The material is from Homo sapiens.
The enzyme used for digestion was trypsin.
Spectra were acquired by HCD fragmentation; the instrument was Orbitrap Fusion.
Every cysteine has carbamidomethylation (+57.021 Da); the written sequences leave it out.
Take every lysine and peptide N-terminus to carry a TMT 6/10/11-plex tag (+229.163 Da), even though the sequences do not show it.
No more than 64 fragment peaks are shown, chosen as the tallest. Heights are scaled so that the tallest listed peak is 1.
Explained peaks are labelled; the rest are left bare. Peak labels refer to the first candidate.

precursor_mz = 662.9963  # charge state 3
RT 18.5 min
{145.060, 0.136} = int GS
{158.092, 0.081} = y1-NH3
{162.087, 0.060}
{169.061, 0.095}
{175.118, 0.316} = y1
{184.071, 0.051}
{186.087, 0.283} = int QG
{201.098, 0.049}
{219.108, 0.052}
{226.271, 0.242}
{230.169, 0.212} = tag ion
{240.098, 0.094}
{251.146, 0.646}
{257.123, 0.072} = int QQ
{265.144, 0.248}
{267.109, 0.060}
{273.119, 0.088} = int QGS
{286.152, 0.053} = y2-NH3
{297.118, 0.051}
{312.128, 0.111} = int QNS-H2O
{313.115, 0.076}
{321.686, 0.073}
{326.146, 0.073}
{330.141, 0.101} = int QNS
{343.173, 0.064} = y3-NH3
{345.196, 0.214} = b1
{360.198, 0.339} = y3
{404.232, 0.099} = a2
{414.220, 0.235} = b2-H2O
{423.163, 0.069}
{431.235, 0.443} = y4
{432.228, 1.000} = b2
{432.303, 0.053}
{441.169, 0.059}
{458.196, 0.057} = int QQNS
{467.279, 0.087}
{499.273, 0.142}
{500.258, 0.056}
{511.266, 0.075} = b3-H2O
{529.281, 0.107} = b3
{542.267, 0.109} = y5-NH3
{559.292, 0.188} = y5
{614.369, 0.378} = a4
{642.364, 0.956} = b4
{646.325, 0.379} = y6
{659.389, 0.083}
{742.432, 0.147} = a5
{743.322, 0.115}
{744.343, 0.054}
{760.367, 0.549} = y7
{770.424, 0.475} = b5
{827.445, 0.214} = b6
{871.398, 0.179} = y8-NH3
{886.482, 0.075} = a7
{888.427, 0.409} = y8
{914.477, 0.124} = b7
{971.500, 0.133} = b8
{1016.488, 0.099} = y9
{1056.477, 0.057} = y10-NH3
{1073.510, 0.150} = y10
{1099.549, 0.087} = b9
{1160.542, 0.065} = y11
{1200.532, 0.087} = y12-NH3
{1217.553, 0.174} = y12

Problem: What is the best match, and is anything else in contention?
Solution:
1) DSPLQGSGQQNSQAGQR: 99%

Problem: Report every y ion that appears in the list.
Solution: y1, y3, y4, y5, y6, y7, y8, y9, y10, y11 and y12.